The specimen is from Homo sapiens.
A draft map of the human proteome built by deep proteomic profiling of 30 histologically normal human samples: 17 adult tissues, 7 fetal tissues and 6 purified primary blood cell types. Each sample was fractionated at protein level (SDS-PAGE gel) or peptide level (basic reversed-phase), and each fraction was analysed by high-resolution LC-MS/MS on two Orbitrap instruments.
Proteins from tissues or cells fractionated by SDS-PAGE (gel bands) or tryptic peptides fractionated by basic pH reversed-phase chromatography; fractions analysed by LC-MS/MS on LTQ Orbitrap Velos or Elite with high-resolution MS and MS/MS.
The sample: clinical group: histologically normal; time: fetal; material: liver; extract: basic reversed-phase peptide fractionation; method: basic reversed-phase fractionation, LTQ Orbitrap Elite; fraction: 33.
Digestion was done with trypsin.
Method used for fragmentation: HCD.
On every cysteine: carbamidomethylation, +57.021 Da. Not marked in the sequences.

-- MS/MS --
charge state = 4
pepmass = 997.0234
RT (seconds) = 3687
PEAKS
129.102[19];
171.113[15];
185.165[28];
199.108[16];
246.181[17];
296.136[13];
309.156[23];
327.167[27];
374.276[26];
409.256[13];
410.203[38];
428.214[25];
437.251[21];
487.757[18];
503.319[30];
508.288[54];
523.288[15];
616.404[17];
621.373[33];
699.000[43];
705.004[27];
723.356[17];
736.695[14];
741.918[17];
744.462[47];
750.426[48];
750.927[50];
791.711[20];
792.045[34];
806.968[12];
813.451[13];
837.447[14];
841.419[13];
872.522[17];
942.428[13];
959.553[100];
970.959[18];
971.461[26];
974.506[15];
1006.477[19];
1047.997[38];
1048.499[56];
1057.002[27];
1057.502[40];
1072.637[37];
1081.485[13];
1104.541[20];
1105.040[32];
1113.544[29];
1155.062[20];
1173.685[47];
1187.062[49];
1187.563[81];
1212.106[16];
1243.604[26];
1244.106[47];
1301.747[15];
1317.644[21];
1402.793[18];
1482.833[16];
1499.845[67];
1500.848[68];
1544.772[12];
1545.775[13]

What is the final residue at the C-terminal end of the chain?
It is lysine (K).

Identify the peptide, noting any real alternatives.
1. VISHAISEHVEDAGVHSGDATLM[Oxidation]LPTQTISQGAIEKVK (99%)

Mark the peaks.
129.10 y1-H2O, 171.11 internal PT-CO, 185.17 a2, 199.11 internal PT, 246.18 y2, 296.14 internal SHA, 309.16 internal PTQ-H2O, 327.17 internal PTQ, 374.28 y3, 409.26 a4, 428.21 internal PTQT, 437.25 b4, 487.76 b9²⁺, 503.32 y4, 508.29 b5, 616.40 y5, 621.37 b6, 705.00 b21³⁺, 723.36 b14²⁺, 741.92 y14-NH3²⁺, 744.46 y7, 750.43 y14²⁺, 750.93 y14²⁺ 13C, 791.71 b23³⁺, 792.05 b23³⁺ 13C, 806.97 y15²⁺, 837.45 b8, 841.42 b16²⁺, 872.52 y8, 959.55 y9, 970.96 b19²⁺, 971.46 b19²⁺ 13C, 974.51 b9, 1006.48 b20²⁺, 1048.00 b21-H2O²⁺, 1048.50 b21-H2O²⁺ 13C, 1057.00 b21²⁺, 1057.50 b21²⁺ 13C, 1072.64 y10, 1104.54 b22-H2O²⁺, 1105.04 b22-H2O²⁺ 13C, 1113.54 b22²⁺, 1173.69 y11, 1187.06 b23²⁺, 1187.56 b23²⁺ 13C, 1243.60 b24²⁺, 1244.11 b24²⁺ 13C, 1301.75 y12, 1317.64 b12, 1402.79 y13, 1499.85 y14, 1500.85 y14 13C, 1544.77 b15, 1545.78 b15 13C

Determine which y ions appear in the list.
y2, y3, y4, y5, y7, y8, y9, y10, y11, y12, y13, y14 and y15.

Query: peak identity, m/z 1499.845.
The peak at m/z 1499.845 comes from y14, that is, the last 14 residues (PTQTISQGAIEKVK), charge 1+.